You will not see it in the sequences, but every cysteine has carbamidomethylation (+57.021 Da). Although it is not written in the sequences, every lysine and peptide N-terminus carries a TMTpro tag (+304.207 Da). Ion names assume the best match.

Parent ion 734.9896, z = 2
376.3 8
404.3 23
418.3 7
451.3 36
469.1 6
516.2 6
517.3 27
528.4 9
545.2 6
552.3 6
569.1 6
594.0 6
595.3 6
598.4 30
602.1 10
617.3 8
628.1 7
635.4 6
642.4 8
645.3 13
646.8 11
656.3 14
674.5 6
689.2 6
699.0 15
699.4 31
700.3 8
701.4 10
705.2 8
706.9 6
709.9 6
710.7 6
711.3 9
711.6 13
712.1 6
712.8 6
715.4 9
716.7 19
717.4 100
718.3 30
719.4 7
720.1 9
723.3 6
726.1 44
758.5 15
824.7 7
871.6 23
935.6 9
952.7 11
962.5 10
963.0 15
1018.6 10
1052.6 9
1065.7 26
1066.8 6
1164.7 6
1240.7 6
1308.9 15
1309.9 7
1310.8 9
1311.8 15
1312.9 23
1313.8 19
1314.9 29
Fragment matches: 451.3 y1, 598.4 y2, 711.6 y3, 824.7 y4, 952.7 y5, 1065.7 y6, 404.3 b1, 517.3 b2, 645.3 b3, 758.5 b4, 871.6 b5, 1018.6 b6, 935.6 y5-17, 376.3 a1, 617.3 a3, 726.1 parent-18^2+, 1066.8 y6 13C
Assignment: VIQLLFK, probability 99%
Modifications: only the fixed ones
Chemical formula: C59[13C]14H123N11[15N]4O15
Intensity explained: 35%
Backbone bonds with an ion: 6 of 6
Measured neutral mass: 1467.965 Da
Order not shown by the fragments: none

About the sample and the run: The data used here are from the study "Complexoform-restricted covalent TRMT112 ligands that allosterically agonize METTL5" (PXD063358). The sample analysed here came from Homo sapiens. Sample conditions: strain: Ramos; material: cells; extract: streptavidin enrichment of probe-labelled proteins (protein-directed ABPP); method: TMT multiplex, MS3, Orbitrap; multiplexed conditions: DMSO or competitors FWG-1A, FWG-1B, FWG-2A, FWG-2B (50 µM, 3 h) followed by alkyne probes FWG-3A, FWG-3B, FWG-4A, FWG-4B (10 µM, 1 h); fraction: 03. Digested with trypsin. Ion dissociation was performed by CID. Fragment m/z values are accurate only to about 0.5.